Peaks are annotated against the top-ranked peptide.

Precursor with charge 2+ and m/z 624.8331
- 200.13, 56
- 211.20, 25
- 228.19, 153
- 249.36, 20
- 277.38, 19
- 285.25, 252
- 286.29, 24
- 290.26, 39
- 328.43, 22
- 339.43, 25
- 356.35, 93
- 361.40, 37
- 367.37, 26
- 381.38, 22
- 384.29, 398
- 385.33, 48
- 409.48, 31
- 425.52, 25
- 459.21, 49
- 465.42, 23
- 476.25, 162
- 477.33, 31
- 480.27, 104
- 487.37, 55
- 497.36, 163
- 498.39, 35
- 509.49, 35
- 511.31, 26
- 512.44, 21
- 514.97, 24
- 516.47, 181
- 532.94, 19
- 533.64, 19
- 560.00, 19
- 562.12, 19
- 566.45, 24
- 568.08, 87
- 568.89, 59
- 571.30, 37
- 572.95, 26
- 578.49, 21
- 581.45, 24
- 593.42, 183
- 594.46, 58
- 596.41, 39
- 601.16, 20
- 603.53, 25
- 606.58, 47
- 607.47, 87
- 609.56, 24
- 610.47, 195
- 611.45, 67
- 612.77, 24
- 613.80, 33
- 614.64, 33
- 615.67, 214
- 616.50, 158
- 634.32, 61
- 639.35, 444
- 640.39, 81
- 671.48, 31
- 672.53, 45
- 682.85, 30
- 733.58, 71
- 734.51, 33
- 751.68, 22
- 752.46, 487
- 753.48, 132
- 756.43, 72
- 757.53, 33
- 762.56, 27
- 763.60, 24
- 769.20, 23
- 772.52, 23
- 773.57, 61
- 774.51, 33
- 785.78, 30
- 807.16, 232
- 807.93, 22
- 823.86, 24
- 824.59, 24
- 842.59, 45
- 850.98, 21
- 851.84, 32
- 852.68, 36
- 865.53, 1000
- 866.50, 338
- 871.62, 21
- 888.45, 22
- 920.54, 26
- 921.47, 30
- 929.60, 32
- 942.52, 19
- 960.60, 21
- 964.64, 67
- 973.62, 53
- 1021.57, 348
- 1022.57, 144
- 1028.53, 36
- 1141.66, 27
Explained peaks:
290.26 y2 +DR
476.25 y4 +DA
639.35 y5 +Y
752.46 y6 +L
865.53 y7 +I
964.64 y8 +V
1021.57 y9 +G
568.08 y10^2 +L
228.19 b2 +NL
285.25 b3 +G
384.29 b4 +V
497.36 b5 +I
610.47 b6 +L
773.57 b7 +Y
888.45 b8 +D
459.21 y4-NH3
211.20 b2-NH3
480.27 b5-NH3
593.42 b6-NH3
756.43 b7-NH3
942.52 b9-NH3
200.13 a2
356.35 a4
615.67 precursor-H2O^2
385.33 b4 M+1
477.33 y4 M+1
498.39 b5 M+1
594.46 b6-NH3 M+1
611.45 b6 M+1
640.39 y5 M+1
753.48 y6 M+1
757.53 b7-NH3 M+1
774.51 b7 M+1
866.50 y7 M+1
1022.57 y9 M+1
Assignment: NLGVILYDADR
Assignment confidence: confident
Alternative assignments: none
Mods: none | Monoisotopic mass: 1247.6510 Da | Precursor error: +0.5 ppm | Share of listed intensity explained: 70% | Residues whose order the peaks leave open: D10-R11

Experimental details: Species listed for the study: Bathymodiolus thermophilus and Bathymodiolus azoricus. Recorded for this sample: material: gill tissue. Proteins were digested with trypsin. Fragment m/z values are accurate only to about 0.5.